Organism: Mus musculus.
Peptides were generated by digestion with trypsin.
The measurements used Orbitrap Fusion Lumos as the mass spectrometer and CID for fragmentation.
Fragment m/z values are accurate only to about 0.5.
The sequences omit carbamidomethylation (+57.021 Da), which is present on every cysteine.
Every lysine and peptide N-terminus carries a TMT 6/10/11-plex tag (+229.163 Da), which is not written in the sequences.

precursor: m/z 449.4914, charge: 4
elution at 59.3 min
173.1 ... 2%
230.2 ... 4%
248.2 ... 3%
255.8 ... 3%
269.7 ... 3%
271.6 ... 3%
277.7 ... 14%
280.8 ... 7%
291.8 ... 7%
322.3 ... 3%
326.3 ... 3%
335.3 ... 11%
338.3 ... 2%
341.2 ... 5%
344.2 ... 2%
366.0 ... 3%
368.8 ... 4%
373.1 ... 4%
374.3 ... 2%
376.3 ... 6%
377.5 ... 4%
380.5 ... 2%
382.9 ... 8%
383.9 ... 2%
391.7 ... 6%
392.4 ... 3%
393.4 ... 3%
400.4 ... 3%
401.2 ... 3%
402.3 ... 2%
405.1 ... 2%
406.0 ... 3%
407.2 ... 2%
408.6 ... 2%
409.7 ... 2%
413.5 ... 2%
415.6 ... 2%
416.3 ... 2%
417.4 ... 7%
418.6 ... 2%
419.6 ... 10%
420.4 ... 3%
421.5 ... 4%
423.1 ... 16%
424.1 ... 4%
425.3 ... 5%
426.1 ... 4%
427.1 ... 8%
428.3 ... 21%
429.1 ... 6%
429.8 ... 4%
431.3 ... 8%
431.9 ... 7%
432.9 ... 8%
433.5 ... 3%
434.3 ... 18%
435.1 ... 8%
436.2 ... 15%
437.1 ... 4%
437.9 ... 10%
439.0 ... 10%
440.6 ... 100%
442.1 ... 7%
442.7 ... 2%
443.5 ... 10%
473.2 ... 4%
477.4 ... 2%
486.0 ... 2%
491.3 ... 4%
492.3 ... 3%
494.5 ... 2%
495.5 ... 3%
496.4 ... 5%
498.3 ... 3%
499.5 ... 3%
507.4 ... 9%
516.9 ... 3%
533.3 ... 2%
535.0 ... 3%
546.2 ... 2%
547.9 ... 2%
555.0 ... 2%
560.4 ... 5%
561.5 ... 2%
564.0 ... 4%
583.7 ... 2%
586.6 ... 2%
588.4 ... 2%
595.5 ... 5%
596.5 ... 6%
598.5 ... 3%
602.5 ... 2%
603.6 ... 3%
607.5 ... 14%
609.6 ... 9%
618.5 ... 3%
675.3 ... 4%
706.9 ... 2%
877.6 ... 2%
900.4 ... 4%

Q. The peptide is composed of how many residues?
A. 13 residues long.

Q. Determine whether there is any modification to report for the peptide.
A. Nope.

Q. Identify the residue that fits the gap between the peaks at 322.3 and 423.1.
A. Spacing 100.8 -> threonine (T), residue mass 101.0.

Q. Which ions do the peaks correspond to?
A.
322.3 → y2
423.1 → y3
560.4 → y4
675.3 → y5
900.4 → y7
507.4 → y8(2+)
607.5 → y10(2+)
344.2 → b1
335.3 → b4(2+)
428.3 → b2-NH3
609.6 → b9-H2O(2+)
424.1 → y3 iso1
429.1 → b2-NH3 iso1
561.5 → y4 iso1

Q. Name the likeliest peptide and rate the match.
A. NTHSILPQDHTFR
Confidence: high, 99%
Not ruled out: none

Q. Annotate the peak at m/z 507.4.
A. Peak m/z 507.4 -> y8(2+): the last 8 residues (LPQDHTFR), charge 2+.

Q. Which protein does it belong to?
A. MAM domain-containing protein 2 (Mamdc2, Q3U4I9), residues 199 to 211.